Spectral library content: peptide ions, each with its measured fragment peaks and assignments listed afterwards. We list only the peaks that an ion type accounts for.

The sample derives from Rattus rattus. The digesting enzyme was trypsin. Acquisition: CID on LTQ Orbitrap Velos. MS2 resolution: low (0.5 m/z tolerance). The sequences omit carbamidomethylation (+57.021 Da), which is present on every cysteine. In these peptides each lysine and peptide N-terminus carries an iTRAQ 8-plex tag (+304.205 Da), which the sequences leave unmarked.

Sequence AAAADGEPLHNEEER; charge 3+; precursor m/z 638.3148
• (304.2 24%) y2
• (376.4 24%) b1
• (377.3 5%) b1 isotope
• (407.4 36%) y6++
• (433.4 14%) y3
• (434.4 5%) y3 isotope
• (447.4 21%) b2
• (512.4 100%) y8++
• (518.3 36%) b3
• (519.4 9%) b3 isotope
• (562.3 17%) y4
• (563.3 8%) y4 isotope
• (589.3 41%) b4
• (590.3 10%) b4 isotope
• (605.4 76%) y10++
• (662.9 29%) y11++
• (676.2 56%) y5
• (677.2 9%) y5 isotope
• (698.4 6%) y12++
• (704.2 49%) b5
• (705.2 16%) b5 isotope
• (740.7 13%) b12++
• (769.3 12%) y14++
• (805.7 37%) b13++
• (813.1 46%) y6
• (814.1 21%) y6 isotope
• (869.8 14%) b14++
• (890.2 55%) b7
• (891.2 13%) b7 isotope
Confidence in the match: 99%

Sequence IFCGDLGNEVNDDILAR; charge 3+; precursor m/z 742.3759
• (228.2 2%) y2-H2O
• (229.2 5%) y2-NH3
• (246.1 100%) y2
• (359.4 14%) y3
• (360.3 3%) y3 isotope
• (418.4 10%) b1
• (472.2 5%) y4
• (565.3 8%) b2
• (569.4 5%) y5-H2O
• (587.3 4%) y5
• (588.4 2%) y5 isotope
• (697.5 3%) a3
• (702.4 6%) y6
• (816.4 35%) y7
• (897.6 13%) b5
• (898.5 7%) b5 isotope
• (915.5 17%) y8
• (916.6 8%) y8 isotope
• (990.6 5%) b15++
• (1010.6 9%) b6
• (1067.8 6%) b7
• (1409.9 2%) b10
Confidence in the match: 99%